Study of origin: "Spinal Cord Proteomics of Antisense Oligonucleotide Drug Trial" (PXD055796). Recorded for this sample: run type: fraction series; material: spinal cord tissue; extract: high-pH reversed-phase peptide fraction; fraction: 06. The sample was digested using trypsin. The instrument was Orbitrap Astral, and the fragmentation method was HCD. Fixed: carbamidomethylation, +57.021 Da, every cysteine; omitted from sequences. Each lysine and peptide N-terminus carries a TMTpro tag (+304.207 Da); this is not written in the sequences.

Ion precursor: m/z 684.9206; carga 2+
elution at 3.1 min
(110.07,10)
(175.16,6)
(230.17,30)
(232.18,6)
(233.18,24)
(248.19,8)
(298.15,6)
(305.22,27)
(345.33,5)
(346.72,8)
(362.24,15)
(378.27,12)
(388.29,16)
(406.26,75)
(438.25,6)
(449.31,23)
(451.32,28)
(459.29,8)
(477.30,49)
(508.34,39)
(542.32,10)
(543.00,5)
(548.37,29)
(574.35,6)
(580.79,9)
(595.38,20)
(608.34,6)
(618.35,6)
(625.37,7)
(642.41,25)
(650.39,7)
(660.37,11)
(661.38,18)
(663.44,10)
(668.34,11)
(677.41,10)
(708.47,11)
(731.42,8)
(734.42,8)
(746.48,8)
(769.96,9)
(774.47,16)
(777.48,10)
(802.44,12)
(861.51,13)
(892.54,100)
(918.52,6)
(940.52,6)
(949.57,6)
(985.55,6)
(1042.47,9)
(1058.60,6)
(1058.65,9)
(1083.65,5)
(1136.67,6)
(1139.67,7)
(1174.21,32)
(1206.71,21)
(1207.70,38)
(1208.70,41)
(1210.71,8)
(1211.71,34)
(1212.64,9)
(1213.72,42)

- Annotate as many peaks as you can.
  a(1): 378.27
b(1): 406.26
a(2): 449.31
y(1): 451.32
b(2)-H2O: 459.29
b(2): 477.30
y(2): 508.34
b(3): 574.35
y(3): 595.38
b(4): 661.38
y(4): 708.47
a(5): 746.48
b(5): 774.47
y(5)-H2O: 777.48
b(6): 861.51
y(6): 892.54
b(7): 918.52

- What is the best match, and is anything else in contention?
  TAPSLSGK, firm, 99%

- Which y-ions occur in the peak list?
  y1, y2, y3, y4 and y6.